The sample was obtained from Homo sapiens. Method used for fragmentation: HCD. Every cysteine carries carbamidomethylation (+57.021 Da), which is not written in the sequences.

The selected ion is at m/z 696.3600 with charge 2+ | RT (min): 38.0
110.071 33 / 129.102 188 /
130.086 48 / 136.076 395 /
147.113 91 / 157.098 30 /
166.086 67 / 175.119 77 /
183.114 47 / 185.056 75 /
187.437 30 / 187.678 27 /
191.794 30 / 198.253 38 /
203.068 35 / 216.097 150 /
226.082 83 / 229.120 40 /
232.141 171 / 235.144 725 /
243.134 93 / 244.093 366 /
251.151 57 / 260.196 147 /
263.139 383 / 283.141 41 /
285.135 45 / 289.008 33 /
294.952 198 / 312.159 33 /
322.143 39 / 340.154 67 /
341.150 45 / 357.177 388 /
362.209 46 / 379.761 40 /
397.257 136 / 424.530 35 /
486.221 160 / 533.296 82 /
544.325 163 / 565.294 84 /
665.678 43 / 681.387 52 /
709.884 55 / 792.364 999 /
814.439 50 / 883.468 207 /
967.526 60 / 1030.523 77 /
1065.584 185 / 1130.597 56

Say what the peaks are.
m/z 147.113: y1
m/z 260.196: y2
m/z 397.257: y3
m/z 544.325: y4
m/z 681.387: y5
m/z 883.468: y7
m/z 1030.523: y8
m/z 565.294: y9^2
m/z 263.139: b2
m/z 362.209: b3
m/z 129.102: y1-H2O
m/z 130.086: y1-NH3
m/z 1065.584: y9-CH4SO
m/z 533.296: y9-CH4SO^2
m/z 235.144: a2
m/z 110.071: immonium H
m/z 136.076: immonium Y

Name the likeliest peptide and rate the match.
* YVVM[Oxidation]TTHFHLK (confidence 99%)

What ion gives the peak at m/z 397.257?
The peak at m/z 397.257 is y3: the last 3 residues (HLK), charge 1+.

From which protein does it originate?
Gamma-aminobutyric acid receptor subunit alpha-1 (GABRA1, P14867), residues 237 to 247 (not unique: other genes encoding it, 1).

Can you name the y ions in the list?
y1, y2, y3, y4, y5, y7, y8 and y9.

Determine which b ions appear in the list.
b2 and b3.